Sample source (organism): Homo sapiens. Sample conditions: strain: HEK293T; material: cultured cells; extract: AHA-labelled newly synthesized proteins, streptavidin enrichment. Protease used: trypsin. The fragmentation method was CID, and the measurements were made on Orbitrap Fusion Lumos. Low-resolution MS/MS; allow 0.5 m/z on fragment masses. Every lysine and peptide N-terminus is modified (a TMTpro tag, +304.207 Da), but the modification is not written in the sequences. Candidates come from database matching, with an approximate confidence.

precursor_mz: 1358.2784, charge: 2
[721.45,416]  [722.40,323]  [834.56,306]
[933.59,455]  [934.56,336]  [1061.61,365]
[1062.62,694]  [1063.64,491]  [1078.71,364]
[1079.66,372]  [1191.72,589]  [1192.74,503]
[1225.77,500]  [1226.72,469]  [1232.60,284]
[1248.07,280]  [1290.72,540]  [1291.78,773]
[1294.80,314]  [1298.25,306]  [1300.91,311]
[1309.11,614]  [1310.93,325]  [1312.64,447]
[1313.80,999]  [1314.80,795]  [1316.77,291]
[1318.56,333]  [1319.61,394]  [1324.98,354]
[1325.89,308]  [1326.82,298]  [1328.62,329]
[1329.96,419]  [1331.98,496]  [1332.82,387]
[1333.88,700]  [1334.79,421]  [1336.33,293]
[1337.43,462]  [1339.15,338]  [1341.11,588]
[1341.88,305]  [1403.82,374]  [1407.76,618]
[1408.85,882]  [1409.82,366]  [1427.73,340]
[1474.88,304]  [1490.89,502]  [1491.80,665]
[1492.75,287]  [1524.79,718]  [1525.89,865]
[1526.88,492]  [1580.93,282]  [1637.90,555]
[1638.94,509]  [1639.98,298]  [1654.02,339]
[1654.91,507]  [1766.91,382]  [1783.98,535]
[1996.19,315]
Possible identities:
- TVTDLVEYSIVIQQLSNGK	99%
Mods: only the fixed ones
Formula: C109[13C]14H205N25[15N]4O38
Monoisotopic mass: 2714.5351 Da
Bond coverage: 9 of 18
Organism: Homo sapiens
Order not fixed by the main ion series: T1-D4, Q13-K19
Ion assignments:
  1524.79 b11+
  1062.62 b7+
  1407.76 b10-H2O+
  1191.72 y8+
  1637.90 b12+
  1290.72 y9+
  1638.94 b12+ 13C
  1192.74 y8+ 13C
  1490.89 y11+
  1225.77 b8+
  1063.64 b7+ 13C
  1226.72 b8+ 13C
  933.59 b6+
  1312.64 b9+
  721.45 b4+
  1403.82 y10+
  1078.71 y7+
  1654.02 y12+
  934.56 b6+ 13C
  834.56 b5+